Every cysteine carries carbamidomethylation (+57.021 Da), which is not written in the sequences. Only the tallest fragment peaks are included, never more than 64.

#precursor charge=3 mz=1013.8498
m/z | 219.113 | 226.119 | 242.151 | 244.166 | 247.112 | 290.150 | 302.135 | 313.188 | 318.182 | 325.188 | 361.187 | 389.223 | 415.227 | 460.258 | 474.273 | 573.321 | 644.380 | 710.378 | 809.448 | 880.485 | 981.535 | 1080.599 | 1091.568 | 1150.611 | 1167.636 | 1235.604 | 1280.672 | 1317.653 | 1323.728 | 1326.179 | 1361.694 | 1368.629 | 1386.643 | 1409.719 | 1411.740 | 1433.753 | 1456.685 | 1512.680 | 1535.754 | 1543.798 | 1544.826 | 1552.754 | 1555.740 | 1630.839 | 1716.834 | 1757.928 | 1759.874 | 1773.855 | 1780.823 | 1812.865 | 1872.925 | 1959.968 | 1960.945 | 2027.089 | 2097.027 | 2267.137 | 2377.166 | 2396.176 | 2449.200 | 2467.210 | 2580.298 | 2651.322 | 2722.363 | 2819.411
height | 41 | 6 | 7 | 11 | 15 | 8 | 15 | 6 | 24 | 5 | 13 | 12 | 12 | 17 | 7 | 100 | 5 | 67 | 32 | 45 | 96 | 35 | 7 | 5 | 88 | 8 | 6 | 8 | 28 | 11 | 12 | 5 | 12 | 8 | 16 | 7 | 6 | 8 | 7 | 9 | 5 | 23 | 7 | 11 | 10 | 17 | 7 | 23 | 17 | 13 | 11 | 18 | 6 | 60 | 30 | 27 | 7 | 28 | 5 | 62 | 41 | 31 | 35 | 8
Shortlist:
1) FAVAALAEGLHAEESGYGVSVTAVHPGLMR	99%
Chemical formula: C135H211N37O41S; Monoisotopic mass: 3038.5284 Da; Error: -0.3 ppm; Share of listed intensity explained: 76%; Bonds covered: 20 of 29; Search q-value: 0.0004; Organism: Streptomyces rimosus; Precursor neutral mass: 3038.528 Da; Residues whose order the peaks leave open: F1-A2, L6-A7, G9-L10, A12-E13, G16-Y17, P26-R30
Peak identities: 219.113 b2, 242.151 int(AVA), 313.188 int(AVAA), 318.182 b3, 389.223 b4, 460.258 b5, 573.321 y5, 644.380 b7, 710.378 y6, 809.448 y7, 880.485 y8, 981.535 y9, 1080.599 b11, 1150.611 y11-NH3, 1167.636 y11, 1280.672 b13, 1317.653 y26-NH3++, 1323.728 y13, 1326.179 y26++, 1361.694 y27++, 1409.719 b14, 1535.754 b16-H2O, 1543.798 y15, 1630.839 y16, 1716.834 b17, 1759.874 y17, 1773.855 b18, 1872.925 b19, 1959.968 b20, 2097.027 y20, 2267.137 y22, 2396.176 y23, 2449.200 b25-H2O, 2467.210 b25, 2580.298 y25, 2651.322 y26, 2722.363 y27

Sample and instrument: Species: Streptomyces rimosus subsp. rimosus. The sample: material: cells. The protease here was trypsin. Recorded on Q Exactive HF. These are deconvoluted peaks, so an ion of higher charge, the precursor included, can appear at its 1+ m/z.